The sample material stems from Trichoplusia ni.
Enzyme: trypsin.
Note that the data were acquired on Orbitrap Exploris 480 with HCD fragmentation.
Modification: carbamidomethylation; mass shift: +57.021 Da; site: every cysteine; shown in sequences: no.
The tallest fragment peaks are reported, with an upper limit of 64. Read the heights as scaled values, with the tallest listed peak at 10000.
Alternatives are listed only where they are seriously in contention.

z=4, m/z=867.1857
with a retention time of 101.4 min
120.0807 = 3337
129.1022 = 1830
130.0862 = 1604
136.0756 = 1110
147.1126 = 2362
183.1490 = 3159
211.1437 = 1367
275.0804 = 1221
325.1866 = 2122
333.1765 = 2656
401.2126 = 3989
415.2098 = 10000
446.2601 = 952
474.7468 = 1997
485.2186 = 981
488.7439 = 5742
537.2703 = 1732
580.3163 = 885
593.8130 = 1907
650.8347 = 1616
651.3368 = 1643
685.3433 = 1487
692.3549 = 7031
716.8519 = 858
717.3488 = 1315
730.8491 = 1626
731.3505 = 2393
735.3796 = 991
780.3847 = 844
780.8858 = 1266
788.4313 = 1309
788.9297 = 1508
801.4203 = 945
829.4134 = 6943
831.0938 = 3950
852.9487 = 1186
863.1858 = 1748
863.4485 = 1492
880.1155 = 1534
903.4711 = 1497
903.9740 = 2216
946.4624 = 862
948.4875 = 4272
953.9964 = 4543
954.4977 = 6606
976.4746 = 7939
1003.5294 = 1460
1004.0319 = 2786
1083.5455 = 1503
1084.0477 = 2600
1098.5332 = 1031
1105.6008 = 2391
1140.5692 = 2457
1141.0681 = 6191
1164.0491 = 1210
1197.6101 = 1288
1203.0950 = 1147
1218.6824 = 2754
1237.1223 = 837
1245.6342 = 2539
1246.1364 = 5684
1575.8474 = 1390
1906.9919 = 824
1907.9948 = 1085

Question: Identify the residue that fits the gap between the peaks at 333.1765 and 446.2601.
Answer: The gap comes to 113.0836. The residue that fits is leucine or isoleucine (L/I), residue mass 113.0841.

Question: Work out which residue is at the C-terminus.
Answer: K (lysine).

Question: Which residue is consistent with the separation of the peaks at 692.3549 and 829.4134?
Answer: The gap comes to 137.0585. The residue that fits is histidine (H), residue mass 137.0589.

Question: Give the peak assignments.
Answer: {"y1 +K": 147.11, "y3 +GE": 333.18, "y4 +L": 446.26, "y9": 1105.60, "y10 +I": 1218.68, "y14": 1575.85, "y14 2+": 788.43, "y15 2+ +E": 852.95, "y16 2+ +T": 903.47, "y17 +T": 1906.99, "y17 2+": 954.00, "y18 2+ +V": 1003.53, "y19 2+ +C": 1083.55, "y20 2+ +N": 1140.57, "y22 2+ +PI": 1245.63, "b6": 692.35, "b7 +H": 829.41, "b7 2+": 415.21, "b8 +F": 976.47, "b8 2+": 488.74, "b9 2+ +P": 537.27, "b10 2+ +I": 593.81, "b11 2+ +N": 650.83, "b12 2+ +C": 730.85, "b13 2+ +V": 780.38, "y1-H2O": 129.10, "y1-NH3": 130.09, "y22-NH3 2+": 1237.12, "a7": 801.42, "a8": 948.49, "internal PI-CO": 183.15, "internal PI": 211.14, "internal NC": 275.08, "internal PIN": 325.19, "internal PINC": 485.22, "imm. F": 120.08, "imm. Y": 136.08, "b11 2+ isotope": 651.34, "b12 2+ isotope": 731.35, "b13 2+ isotope": 780.89, "y14 2+ isotope": 788.93, "y16 2+ isotope": 903.97, "y17 2+ isotope": 954.50, "y18 2+ isotope": 1004.03, "y19 2+ isotope": 1084.05, "y20 2+ isotope": 1141.07, "y22 2+ isotope": 1246.14, "y17 isotope": 1907.99}

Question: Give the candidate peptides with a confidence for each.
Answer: MRAVYAHFPINCVTTEGNSVIEIRNFLGEK (90%)

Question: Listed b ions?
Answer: b6, b7, b8, b9, b10, b11, b12 and b13.